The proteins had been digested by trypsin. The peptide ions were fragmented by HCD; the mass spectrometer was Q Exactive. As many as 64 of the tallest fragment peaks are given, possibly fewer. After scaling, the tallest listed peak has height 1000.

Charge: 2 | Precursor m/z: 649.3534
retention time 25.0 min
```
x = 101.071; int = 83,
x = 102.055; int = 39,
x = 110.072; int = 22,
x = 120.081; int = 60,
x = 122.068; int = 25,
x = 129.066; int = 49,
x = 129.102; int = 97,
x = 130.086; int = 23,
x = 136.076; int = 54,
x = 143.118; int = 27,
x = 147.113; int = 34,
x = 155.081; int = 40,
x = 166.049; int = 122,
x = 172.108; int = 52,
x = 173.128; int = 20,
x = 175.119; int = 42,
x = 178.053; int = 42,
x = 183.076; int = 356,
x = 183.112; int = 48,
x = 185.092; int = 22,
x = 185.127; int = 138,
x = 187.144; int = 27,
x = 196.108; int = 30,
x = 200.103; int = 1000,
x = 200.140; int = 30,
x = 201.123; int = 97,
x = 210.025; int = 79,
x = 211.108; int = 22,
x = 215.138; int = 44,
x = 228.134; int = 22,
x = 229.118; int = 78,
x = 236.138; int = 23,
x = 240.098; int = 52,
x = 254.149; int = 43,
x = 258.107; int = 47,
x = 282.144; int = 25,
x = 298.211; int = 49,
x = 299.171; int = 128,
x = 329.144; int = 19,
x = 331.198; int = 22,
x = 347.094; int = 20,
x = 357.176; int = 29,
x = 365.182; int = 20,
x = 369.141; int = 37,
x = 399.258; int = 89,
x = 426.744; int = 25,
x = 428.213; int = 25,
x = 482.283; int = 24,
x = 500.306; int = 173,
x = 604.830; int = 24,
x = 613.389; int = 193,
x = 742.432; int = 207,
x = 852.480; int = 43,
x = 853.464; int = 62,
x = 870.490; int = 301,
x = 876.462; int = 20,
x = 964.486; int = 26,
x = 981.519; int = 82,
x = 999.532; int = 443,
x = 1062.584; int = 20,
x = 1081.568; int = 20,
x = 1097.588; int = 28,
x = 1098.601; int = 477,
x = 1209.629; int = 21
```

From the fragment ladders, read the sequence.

The precursor, m/z 649.3534 with charge state 2+, has neutral mass 1296.692 Da.

The y series goes from the C-terminus, and its starting value is water plus a proton (19.018):
y1 185.127: +166.109 = R(+10.01)
y2 298.211: +113.084 = L/I
y3 399.258: +101.047 = T
y4 500.306: +101.048 = T
y5 613.389: +113.083 = L/I
y6 742.432: +129.043 = E
y7 870.490: +128.058 = Q
y8 999.532: +129.042 = E
y9 1098.601: +99.069 = V
Going from the last y ion to the whole peptide (MH+): 199.10 = a gap, perhaps A + Q

The b-ion series, read from the N-terminus, with a start of 1.007 (one proton):
b2 200.103: +199.096 = a gap, perhaps A + Q
b3 299.171: +99.068 = V
b4 428.213: +129.042 = E

These steps get as far as [199.096 Da]VEQELTTLR(+10), leaving the gaps open. Leu and Ile weigh the same, so both are written L.

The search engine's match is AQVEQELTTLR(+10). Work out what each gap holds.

- AQ: calculated 199.096, observed 199.096
Calculated mass 1296.691 Da; observed 1296.692 Da.

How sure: very strong, 99%
Explained peaks: {"b2": 200.103, "y9": 1098.601, "y8": 999.532, "b2-NH3": 183.076, "y7": 870.490, "y6": 742.432, "y5": 613.389, "y4": 500.306, "y1": 185.127, "b3": 299.171, "int VE-CO": 201.123, "y3": 399.258, "immonium Q": 101.071, "y8-H2O": 981.519, "int VE": 229.118, "y7-NH3": 853.464, "int EQ-H2O": 240.098, "a2": 172.108, "y2": 298.211, "int EQ": 258.107, "int LT": 215.138, "y7-H2O": 852.480, "immonium E": 102.055, "int QV-CO": 200.140, "int QVE": 357.176, "int LT-CO": 187.144, "b4": 428.213, "b3-NH3": 282.144, "y7-H2O²⁺": 426.744, "y10-H2O²⁺": 604.830, "int QV": 228.134, "int VE-H2O": 211.108, "y10-NH3": 1209.629, "y9-NH3": 1081.568}